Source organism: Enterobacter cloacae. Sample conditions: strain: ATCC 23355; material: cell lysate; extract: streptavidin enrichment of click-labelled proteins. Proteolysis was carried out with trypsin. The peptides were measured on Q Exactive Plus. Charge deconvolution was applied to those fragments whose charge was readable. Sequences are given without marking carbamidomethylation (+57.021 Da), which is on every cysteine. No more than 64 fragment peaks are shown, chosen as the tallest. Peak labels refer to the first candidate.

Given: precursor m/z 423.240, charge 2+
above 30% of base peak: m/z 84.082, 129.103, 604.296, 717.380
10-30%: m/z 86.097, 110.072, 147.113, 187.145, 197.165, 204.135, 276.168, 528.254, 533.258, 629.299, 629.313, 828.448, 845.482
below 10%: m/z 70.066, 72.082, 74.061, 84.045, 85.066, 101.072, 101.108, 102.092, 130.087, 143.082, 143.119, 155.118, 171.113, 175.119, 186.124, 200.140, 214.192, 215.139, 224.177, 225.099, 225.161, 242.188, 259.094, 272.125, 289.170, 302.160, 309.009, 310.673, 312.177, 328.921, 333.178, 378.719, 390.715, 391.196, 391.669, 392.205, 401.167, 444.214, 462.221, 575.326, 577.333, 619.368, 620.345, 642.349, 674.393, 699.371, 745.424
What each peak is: 147.11 y1 +K, 204.14 y2 +G, 333.18 y3 +E, 462.22 y4 +E, 533.26 y5 +A, 604.30 y6 +A, 717.38 y7 +I, 242.19 b2 +KI, 642.35 b6, 699.37 b7 +G, 129.10 y1-H2O, 130.09 y1-NH3, 186.12 y2-H2O, 444.21 y4-H2O, 224.18 b2-H2O, 225.16 b2-NH3, 101.11 a1, 214.19 a2, 272.13 internal AAE, 401.17 internal AAEE, 84.05 E-H2O immonium, 84.08 K-NH3 immonium, 86.10 L/I immonium
Top hit: KIAAEEGK, probability 99%
Mods: none; Elemental formula: C36H64N10O13; Calculated monoisotopic mass: 844.4654 Da; Precursor neutral mass: 844.465 Da